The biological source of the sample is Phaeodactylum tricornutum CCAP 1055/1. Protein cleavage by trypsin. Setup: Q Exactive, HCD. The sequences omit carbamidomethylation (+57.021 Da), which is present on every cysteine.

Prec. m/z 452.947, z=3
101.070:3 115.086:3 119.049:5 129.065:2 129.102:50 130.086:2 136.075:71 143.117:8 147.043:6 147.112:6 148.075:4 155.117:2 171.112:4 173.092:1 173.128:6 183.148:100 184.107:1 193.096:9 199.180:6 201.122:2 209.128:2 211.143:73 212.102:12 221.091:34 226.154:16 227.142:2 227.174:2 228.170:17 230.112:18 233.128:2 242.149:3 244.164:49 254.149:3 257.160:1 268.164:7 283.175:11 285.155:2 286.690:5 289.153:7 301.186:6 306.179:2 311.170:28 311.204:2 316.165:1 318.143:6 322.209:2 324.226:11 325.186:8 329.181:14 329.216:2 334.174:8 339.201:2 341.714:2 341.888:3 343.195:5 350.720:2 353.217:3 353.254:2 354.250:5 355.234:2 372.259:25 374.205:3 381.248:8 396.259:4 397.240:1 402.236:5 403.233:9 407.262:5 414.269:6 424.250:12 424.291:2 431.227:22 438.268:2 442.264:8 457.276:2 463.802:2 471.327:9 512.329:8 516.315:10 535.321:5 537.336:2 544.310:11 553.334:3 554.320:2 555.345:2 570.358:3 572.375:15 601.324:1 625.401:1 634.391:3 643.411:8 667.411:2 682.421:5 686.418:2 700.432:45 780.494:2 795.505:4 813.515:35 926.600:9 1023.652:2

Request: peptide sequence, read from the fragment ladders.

Precursor (3+) at m/z 452.947: neutral mass 1355.819 Da.

The y ions, taken from the C-terminus, build up from water plus a proton (19.018):
y1 147.112: +128.094 = K
y2 244.164: +97.052 = P
y3 372.259: +128.095 = K
y4 471.327: +99.068 = V
y5 572.375: +101.048 = T
y6 643.411: +71.036 = A
y7 700.432: +57.021 = G
y8 813.515: +113.083 = L/I
y9 926.600: +113.085 = L/I
y10 1023.652: +97.052 = P
MH+ exceeds the last y ion by 333.17, corresponding to a gap (residues unknown)

b series, read from the N-terminus, starting from a proton (1.007):
b2 221.091: +220.084 = a gap consistent with G + Y
b3 334.174: +113.083 = L/I
b4 431.227: +97.053 = P
b5 544.310: +113.083 = L/I

From these steps alone: <220.084>LPLLGATVKPK. Any L could be I.

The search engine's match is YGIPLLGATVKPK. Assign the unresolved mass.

220.084 Da is YG, whose residues add up to 220.085.
Its calculated mass is 1355.818 Da, and the precursor gives 1355.819.

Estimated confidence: 0.99
Labelled peaks: 183.148: int IP-CO, 211.143: int IP, 136.075: immonium Y, 129.102: y1-H2O, 244.164: y2, 700.432: y7, 813.515: y8, 221.091: b2, 372.259: y3, 431.227: b4, 230.112: int GAT, 228.170: int VK, 226.154: y2-H2O, 572.375: y5, 329.181: int GATV, 212.102: int GAT-H2O, 324.226: int IPL, 544.310: b5, 516.315: a5, 926.600: y9, 471.327: y4, 193.096: a2, 403.233: a4, 512.329: y10²⁺, 334.174: b3, 643.411: y6, 143.117: int GI-CO, 381.248: int GIPL, 268.164: int GIP, 199.180: int LL-CO, 173.128: int TV-CO, 147.112: y1, 343.195: int LGAT, 682.421: y7-H2O, 354.250: y3-H2O, 286.690: y5²⁺, 407.262: y8²⁺, 795.505: y8-H2O, 171.112: int GI, 242.149: int LGA, 101.070: int GA-CO, 341.888: y10³⁺, 553.334: int PLLGAT, 322.209: y6²⁺, 1023.652: y10, 463.802: y9²⁺, 227.174: int LL, 341.714: y7-H2O²⁺, 329.216: int TVK, 130.086: y1-NH3, 555.345: y5-NH3, 306.179: a3, 201.122: int TV, 350.720: y7²⁺, 129.065: int GA, 311.204: int TVK-H2O, 355.234: y3-NH3, 625.401: y6-H2O, 316.165: b3-H2O, 173.092: int AT